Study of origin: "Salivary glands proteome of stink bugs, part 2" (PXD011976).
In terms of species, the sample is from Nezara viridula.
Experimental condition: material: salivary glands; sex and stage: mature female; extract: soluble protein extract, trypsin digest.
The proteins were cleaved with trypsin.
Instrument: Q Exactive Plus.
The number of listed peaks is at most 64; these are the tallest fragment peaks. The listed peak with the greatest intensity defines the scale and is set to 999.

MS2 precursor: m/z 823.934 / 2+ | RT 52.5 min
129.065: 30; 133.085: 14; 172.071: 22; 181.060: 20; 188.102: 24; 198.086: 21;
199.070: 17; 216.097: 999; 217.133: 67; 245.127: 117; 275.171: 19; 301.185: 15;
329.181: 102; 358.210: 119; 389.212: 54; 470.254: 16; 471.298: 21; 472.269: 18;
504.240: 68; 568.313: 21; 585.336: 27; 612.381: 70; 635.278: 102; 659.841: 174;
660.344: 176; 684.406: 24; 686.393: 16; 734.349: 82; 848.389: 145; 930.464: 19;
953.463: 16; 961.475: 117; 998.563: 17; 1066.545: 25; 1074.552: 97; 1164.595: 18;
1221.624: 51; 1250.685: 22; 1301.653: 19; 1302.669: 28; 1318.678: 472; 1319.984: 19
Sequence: TNIPFLLNVMDNQK
P(correct): 99%
Mods: none | Theoretical neutral mass: 1645.8498 Da | Share of listed intensity explained: 89% | Cleavages seen: 11 of 13 | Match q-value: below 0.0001 | Protein: Pyruvate carboxylase (NEZAVI_LOCUS3157, A0A9P0GZW9) | Observed mass: 1645.853 Da
Ion assignments: a2 188.10, b2-H2O 198.09, b2-NH3 199.07, b2 216.10, int. PF-CO 217.13, int. PF 245.13, y2 275.17, a3 301.19, b3 329.18, int. IPF 358.21, y3 389.21, int. IPFL 471.30, y4 504.24, int. PFLLN 585.34, y5 635.28, y11 2+ 659.84, y11 2+ 13C 660.34, int. PFLLNV 684.41, b6 686.39, y6 734.35, y7 848.39, y8 961.48, y9 1074.55, y10 1221.62, y11-NH3 1301.65, y11 1318.68